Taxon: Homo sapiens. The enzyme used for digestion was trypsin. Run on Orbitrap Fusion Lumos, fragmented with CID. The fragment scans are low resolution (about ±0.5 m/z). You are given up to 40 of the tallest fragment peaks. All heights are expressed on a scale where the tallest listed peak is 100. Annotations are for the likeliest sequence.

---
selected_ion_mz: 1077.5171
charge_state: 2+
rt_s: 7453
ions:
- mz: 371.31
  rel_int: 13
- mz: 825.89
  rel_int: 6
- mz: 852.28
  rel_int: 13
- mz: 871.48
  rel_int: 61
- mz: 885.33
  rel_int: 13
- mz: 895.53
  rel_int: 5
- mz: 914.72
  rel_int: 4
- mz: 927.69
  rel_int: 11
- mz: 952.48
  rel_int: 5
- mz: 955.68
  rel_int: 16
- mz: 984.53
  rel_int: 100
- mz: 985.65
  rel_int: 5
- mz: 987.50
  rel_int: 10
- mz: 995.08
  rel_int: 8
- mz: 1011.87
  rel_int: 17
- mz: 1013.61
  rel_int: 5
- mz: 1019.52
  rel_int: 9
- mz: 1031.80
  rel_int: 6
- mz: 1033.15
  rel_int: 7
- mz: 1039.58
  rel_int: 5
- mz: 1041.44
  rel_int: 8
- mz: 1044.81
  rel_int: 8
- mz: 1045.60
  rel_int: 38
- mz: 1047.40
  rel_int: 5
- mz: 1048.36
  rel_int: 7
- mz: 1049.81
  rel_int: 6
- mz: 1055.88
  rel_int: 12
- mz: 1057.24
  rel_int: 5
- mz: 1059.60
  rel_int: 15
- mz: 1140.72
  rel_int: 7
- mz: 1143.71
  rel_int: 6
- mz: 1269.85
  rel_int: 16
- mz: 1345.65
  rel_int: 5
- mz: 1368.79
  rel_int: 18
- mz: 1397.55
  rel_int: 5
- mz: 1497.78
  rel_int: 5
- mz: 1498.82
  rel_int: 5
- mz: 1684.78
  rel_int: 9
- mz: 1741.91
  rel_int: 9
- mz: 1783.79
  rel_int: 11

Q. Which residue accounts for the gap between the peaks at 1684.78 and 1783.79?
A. Observed 99.01, residue mass 99.07, matched to valine (V).

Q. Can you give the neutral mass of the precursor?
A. It comes to 2153.020 Da, via (m/z − 1.00728) × 2.

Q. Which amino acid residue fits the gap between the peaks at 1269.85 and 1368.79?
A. Measured gap 98.94 versus residue mass 99.07: a match to valine (V).

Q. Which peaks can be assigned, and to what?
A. y3 = 371.31, y10 = 1140.72, y11 = 1269.85, y12 = 1368.79, y13 = 1497.78, y15 = 1741.91, y15^2 = 871.48, y17^2 = 984.53, b8 = 885.33, b15 = 1684.78, b16 = 1783.79, y13 M+1 = 1498.82

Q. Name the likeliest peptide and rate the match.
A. GEPEPM[Oxidation]EVEEGELEIVPVR, very high, 99%